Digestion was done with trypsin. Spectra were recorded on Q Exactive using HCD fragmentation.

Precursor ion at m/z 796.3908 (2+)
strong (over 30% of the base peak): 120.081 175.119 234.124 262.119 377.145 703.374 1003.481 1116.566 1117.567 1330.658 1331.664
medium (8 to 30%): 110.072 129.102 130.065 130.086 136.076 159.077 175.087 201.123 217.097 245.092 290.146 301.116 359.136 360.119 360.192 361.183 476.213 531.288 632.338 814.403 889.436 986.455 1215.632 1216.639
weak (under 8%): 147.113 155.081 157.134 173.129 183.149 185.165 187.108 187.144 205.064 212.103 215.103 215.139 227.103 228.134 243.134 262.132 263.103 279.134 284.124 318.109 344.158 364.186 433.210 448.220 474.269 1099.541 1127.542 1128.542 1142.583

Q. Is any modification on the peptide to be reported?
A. Yes. Modification list: carbamidomethylation on E7.

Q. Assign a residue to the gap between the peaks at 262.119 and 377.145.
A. Difference 115.026, in line with aspartate (D) (residue mass 115.027).

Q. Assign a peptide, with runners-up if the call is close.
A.
1) NFDVLNE(+57.02)ATGLADR - 90%

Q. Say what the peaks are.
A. b2 at 262.119; b3 at 377.145; a2 at 234.124; y9 at 1003.481; y10 isotope at 1117.567; y10 at 1116.566; y1 at 175.119; y7 at 703.374; F immonium at 120.081; y12 isotope at 1331.664; y12 at 1330.658; b2-NH3 at 245.092; y8 at 889.436; y5 at 531.288; y3 at 361.183; y6 at 632.338; y11 isotope at 1216.639; b4 at 476.213; y11 at 1215.632; y9-NH3 at 986.455; b3-NH3 at 360.119; int. TG at 159.077; b3-H2O at 359.136; y2 at 290.146; int. NE(+57.02) at 301.116; int. DV at 215.103; y4 at 474.269; int. LN at 228.134; y3-NH3 at 344.158; int. FD at 263.103; y10-NH3 at 1099.541; a4 at 448.220; int. DV-CO at 187.108

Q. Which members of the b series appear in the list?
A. b2, b3 and b4.

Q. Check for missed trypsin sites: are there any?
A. The peptide contains none.

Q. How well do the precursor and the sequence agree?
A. With a calculated m/z of 796.3892, the error comes to +2.0 ppm.

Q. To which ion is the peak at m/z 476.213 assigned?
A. Assignment for m/z 476.213: b4, i.e. the first 4 residues (NFDV), charge 1+.